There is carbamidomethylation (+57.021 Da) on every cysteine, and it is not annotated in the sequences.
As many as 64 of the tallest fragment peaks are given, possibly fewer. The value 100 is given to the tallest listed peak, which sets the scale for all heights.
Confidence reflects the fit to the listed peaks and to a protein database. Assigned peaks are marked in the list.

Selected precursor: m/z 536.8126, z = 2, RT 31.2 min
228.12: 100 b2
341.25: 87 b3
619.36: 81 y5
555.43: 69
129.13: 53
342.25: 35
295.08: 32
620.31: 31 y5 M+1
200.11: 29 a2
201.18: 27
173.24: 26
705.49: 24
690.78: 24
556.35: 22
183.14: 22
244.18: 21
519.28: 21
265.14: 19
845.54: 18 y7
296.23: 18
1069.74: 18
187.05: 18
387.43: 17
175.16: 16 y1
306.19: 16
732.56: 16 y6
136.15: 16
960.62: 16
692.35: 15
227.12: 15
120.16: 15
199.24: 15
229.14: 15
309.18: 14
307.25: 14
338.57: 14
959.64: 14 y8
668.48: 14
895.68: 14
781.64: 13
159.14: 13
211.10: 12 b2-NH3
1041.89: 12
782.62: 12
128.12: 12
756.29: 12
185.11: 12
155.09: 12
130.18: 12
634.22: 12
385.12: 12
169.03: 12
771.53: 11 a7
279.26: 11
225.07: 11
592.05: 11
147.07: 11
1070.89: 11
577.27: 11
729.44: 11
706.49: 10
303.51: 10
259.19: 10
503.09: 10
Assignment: INLIPM[+15.9949]TVR
Probability correct: 99%
Elemental formula: C47H85N13O13S | Monoisotopic mass: 1071.6111 Da | Error: -0.4 ppm | Intensity explained: 31% | Protein match: Transcription elongation factor GreA (greA, P57464) | Protein positions: 2-10 | Measured neutral mass: 1071.611 Da

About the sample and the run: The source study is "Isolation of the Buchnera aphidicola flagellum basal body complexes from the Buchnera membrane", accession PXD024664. Species of origin: Buchnera aphidicola str. APS (Acyrthosiphon pisum). Enzyme used for proteolysis: trypsin. The data come from Orbitrap Fusion. Fragments were measured at unit resolution, so match them within 0.5 m/z.